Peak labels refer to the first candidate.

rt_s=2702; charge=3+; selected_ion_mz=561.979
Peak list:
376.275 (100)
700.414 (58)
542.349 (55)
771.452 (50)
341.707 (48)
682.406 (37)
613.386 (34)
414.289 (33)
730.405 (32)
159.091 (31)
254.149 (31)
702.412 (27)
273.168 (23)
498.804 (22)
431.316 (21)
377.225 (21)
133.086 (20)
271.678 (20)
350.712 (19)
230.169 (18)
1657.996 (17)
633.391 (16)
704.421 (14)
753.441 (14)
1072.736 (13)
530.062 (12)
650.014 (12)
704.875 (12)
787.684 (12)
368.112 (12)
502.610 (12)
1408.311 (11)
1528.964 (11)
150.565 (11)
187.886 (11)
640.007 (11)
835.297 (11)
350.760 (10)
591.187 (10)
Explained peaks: 376.275 = y1 +K(tmt); 633.391 = y3 +AW; 414.289 = b2 +(tmt)-AL; 542.349 = b3 +Q; 613.386 = b4 +A; 700.414 = b5 +S; 771.452 = b6 +A; 273.168 = y2-NH3^2; 702.412 = y4-H3PO4; 682.406 = b5-H2O; 753.441 = b6-H2O; 159.091 = imm. W; 230.169 = tag ion
Candidates, best first:
1) (tmt)-ALQASALS(ph)AWK(tmt) (0.99)
Modified residues: a TMT 6/10/11-plex tag on the N-terminus, phosphorylation on S8 and a TMT 6/10/11-plex tag on K11 | Molecular formula: C68[13C]8H125N16[15N]2O22P | Calculated monoisotopic mass: 1682.9163 Da | Share of listed intensity explained: 53% | Protein: Fructose-bisphosphate aldolase B (aldob, Q8JH71) | Residues: 305-315 | Protein's organism: Danio rerio | Order not shown by the fragments: A1-L2, L7-S8, A9-W10

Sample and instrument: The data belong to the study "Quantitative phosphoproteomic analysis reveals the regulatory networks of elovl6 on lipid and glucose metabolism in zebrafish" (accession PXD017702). Source organism: Danio rerio. Enzyme used for proteolysis: trypsin. Acquired on Q Exactive Plus with HCD.